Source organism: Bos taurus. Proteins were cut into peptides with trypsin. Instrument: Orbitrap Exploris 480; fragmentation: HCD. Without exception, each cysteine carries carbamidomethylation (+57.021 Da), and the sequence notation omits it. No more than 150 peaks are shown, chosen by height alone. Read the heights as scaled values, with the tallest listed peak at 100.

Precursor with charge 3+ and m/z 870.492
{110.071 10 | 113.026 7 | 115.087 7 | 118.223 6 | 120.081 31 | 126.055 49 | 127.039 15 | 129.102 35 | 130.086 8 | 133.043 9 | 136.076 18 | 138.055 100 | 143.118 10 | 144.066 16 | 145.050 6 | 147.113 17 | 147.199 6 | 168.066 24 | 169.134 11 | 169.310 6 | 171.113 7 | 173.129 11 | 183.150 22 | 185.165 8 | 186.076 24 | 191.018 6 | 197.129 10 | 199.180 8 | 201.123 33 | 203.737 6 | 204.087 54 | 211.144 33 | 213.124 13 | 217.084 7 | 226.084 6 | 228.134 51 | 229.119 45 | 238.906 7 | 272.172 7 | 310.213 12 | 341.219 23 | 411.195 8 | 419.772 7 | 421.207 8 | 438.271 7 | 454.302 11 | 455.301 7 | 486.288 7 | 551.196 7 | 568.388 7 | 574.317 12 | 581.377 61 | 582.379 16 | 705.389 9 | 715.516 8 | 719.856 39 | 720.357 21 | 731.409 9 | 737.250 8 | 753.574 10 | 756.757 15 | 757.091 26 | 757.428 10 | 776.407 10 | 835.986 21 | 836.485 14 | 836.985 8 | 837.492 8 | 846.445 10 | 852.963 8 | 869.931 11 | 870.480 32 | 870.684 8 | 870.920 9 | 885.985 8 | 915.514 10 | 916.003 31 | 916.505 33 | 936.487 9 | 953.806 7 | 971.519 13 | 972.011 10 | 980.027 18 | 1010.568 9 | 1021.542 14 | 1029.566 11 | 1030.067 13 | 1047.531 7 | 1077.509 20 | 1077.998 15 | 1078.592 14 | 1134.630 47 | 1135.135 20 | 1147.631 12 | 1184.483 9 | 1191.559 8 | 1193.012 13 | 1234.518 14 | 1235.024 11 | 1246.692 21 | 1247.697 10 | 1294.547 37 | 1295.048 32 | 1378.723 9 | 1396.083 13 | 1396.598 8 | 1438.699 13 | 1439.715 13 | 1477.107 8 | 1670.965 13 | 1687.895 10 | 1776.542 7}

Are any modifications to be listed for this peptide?
No, nothing to report.

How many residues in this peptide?
The peptide is 23 residues long.

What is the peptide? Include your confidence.
DLLPLVQCPTLIVHGEKDPLVPR
Confidence: 90%
Next best: n/a

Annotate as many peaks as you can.
110.071 → imm(H)
133.043 → imm(C(cam))
201.123 → a2
229.119 → b2
272.172 → y2
310.213 → int PLV
341.219 → int LVQ
438.271 → int PLVQ
574.317 → y10++
581.377 → y5
582.379 → y5 isotope
756.757 → y20+++
757.091 → y20+++ isotope
757.428 → y20+++ 2nd isotope
835.986 → y15++
836.485 → y15++ isotope
836.985 → y15++ 2nd isotope
837.492 → y15++ 3rd isotope
916.003 → y16++
916.505 → y16++ isotope
971.519 → y17-NH3++
980.027 → y17++
1010.568 → y9
1029.566 → y18++
1030.067 → y18++ isotope
1134.630 → y20++
1135.135 → y20++ isotope
1147.631 → y10
1246.692 → y11
1247.697 → y11 isotope
1670.965 → y15